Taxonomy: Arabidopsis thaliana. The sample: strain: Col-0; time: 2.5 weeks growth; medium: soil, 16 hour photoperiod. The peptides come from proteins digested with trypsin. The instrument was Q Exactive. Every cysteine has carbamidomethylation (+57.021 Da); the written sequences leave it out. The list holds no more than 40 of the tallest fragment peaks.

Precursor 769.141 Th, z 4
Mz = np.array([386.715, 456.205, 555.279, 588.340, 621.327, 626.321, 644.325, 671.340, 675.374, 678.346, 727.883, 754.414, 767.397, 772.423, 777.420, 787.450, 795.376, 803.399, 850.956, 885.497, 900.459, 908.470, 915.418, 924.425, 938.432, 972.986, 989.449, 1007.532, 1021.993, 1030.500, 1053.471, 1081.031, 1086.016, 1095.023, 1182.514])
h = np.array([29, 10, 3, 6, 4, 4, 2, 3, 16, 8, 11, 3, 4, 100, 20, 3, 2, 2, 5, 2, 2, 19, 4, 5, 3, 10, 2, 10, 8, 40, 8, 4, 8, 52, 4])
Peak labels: y6 = 588.34, y7 = 675.37, y8 = 772.42, y8^2 = 386.72, y9 = 885.50, b7 = 787.45, b9 = 1007.53, b11^2 = 621.33, b12^2 = 678.35, b13^2 = 727.88, b14^2 = 777.42, b15^2 = 850.96, b16^2 = 908.47, b17^2 = 972.99, b18^2 = 1030.50, b19^2 = 1095.02, y8-H2O = 754.41, b18-NH3^2 = 1021.99, b19-H2O^2 = 1086.02, int PSGVDV = 555.28
Proposed sequence: IVFKNNAGYPHNVVFDEDEIPSGVDVAK (prob. 99%)
PTMs: none
Monoisotopic mass: 3072.5193 Da
Matched intensity: 86%
Backbone bonds with an ion: 14 of 27
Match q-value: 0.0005
Neutral mass: 3072.535 Da
Order not shown by the fragments: I1-A7, G8-Y9, P10-H11, G23-K28